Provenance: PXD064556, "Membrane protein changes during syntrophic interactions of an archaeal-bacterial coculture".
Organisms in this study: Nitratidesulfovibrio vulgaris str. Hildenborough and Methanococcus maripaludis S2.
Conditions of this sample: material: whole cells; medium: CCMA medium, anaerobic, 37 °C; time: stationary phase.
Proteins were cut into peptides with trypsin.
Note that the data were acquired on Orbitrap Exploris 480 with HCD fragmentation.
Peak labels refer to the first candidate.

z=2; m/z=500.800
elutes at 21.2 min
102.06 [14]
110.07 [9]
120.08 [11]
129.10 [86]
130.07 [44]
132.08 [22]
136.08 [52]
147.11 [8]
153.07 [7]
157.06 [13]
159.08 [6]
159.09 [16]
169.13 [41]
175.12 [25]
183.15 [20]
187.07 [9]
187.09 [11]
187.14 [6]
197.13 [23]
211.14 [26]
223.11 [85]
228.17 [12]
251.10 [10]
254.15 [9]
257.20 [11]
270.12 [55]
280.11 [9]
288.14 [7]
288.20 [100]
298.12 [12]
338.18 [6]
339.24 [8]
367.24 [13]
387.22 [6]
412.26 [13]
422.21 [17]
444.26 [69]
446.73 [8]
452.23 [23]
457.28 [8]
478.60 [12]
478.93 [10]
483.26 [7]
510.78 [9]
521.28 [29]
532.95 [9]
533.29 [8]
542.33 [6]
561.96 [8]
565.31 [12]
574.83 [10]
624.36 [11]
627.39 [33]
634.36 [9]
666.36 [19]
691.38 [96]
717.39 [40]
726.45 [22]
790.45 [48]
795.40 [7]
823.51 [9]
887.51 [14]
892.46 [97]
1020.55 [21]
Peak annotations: y1 +K 147.11 | y4 +GM[+15.9949]A 422.21 | y5 +V 521.28 | y6 +I 634.36 | y7 +G 691.38 | y8 +V 790.45 | y9 +P 887.51 | y9^2+ 444.26 | b2 +LP 211.14 | b4 +VG 367.24 | y1-H2O 129.10 | y5-CH4SO 457.28 | y7-CH4SO 627.39 | y8-CH4SO 726.45 | y8-NH3^2+ 387.22 | y9-CH4SO 823.51 | y9-CH4SO^2+ 412.26 | a2 183.15 | a4 339.24 | int PVG 254.15
Assignment: LPVGIVGM[+15.9949]AK
Confidence in the match: 0.99
Elemental formula: C45H81N11O12S | Calculated monoisotopic mass: 999.5787 Da | Share of listed intensity explained: 37% | Backbone bonds with an ion: 7 of 9 | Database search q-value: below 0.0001 | Taxon: Nitratidesulfovibrio vulgaris
Likely also present: EWSYGEVKKPETINYR, 4+, precursor 500.51. Ions: y1 175.12 | y2 338.18 | y3 452.23 | y4 565.31 | y5 666.36 | y6 795.40 | y7 892.46 | y8 1020.55